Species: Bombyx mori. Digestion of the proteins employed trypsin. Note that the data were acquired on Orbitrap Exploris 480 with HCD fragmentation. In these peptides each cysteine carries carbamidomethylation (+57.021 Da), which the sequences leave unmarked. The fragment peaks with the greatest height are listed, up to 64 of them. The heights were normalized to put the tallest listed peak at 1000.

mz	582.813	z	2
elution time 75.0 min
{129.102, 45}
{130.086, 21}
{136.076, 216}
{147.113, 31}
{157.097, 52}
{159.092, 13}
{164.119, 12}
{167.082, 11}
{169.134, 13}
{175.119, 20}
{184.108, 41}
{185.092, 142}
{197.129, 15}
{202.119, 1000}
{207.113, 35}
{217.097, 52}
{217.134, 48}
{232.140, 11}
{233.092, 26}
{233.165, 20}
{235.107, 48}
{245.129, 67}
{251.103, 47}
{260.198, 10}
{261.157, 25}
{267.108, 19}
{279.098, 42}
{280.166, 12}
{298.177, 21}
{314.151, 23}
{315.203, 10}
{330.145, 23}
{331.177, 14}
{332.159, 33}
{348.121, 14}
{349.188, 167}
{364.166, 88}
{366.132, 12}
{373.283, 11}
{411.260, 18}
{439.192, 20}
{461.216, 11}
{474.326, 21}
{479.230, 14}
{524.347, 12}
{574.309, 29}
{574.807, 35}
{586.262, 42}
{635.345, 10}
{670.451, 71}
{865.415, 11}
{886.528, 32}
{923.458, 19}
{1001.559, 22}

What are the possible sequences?
YDSEPVTLLK
Estimated confidence: firm, 99%

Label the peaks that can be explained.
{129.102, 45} y1-H2O
{130.086, 21} y1-NH3
{136.076, 216} Y immonium
{147.113, 31} y1
{157.097, 52} n/a
{159.092, 13} n/a
{164.119, 12} n/a
{167.082, 11} n/a
{169.134, 13} n/a
{175.119, 20} n/a
{184.108, 41} n/a
{185.092, 142} n/a
{197.129, 15} n/a
{202.119, 1000} n/a
{207.113, 35} n/a
{217.097, 52} n/a
{217.134, 48} n/a
{232.140, 11} n/a
{233.092, 26} n/a
{233.165, 20} n/a
{235.107, 48} n/a
{245.129, 67} n/a
{251.103, 47} a2
{260.198, 10} y2
{261.157, 25} n/a
{267.108, 19} n/a
{279.098, 42} b2
{280.166, 12} n/a
{298.177, 21} n/a
{314.151, 23} n/a
{315.203, 10} n/a
{330.145, 23} n/a
{331.177, 14} n/a
{332.159, 33} n/a
{348.121, 14} b3-H2O
{349.188, 167} n/a
{364.166, 88} n/a
{366.132, 12} b3
{373.283, 11} y3
{411.260, 18} n/a
{439.192, 20} n/a
{461.216, 11} n/a
{474.326, 21} y4
{479.230, 14} n/a
{524.347, 12} n/a
{574.309, 29} n/a
{574.807, 35} n/a
{586.262, 42} n/a
{635.345, 10} n/a
{670.451, 71} y6
{865.415, 11} n/a
{886.528, 32} y8
{923.458, 19} n/a
{1001.559, 22} y9

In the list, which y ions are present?
y1, y2, y3, y4, y6, y8 and y9.